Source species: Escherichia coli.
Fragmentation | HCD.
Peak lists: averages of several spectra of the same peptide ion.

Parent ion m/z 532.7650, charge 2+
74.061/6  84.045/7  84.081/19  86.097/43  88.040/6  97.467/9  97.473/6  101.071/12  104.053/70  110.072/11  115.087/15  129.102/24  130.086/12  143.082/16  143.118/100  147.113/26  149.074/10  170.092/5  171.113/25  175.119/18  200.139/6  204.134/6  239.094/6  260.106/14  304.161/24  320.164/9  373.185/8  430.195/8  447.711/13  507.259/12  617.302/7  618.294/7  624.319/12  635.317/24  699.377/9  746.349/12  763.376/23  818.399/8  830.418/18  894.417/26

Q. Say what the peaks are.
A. 147.113 y1 | 507.259 y4 | 635.317 y5 | 763.376 y6 | 894.417 y7 | 447.711 y7++ | 171.113 b2 | 129.102 y1-H2O | 130.086 y1-NH3 | 618.294 y5-NH3 | 699.377 y6-CH4SO | 746.349 y6-NH3 | 830.418 y7-CH4SO | 143.118 a2 | 260.106 int. MQ | 373.185 int. IMQ | 84.045 imm. Q-NH3 | 84.081 imm. K-NH3 | 86.097 imm. L/I | 101.071 imm. Q | 104.053 imm. M

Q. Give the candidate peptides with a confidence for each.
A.
1. GIMQQM[Oxidation]NVK, 99%

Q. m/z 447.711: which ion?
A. m/z 447.711: y7++, the last 7 residues (MQQMNVK), charge 2+.

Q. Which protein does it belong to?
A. Uronate isomerase (uxaC, P0A8G3), residues 144 to 152.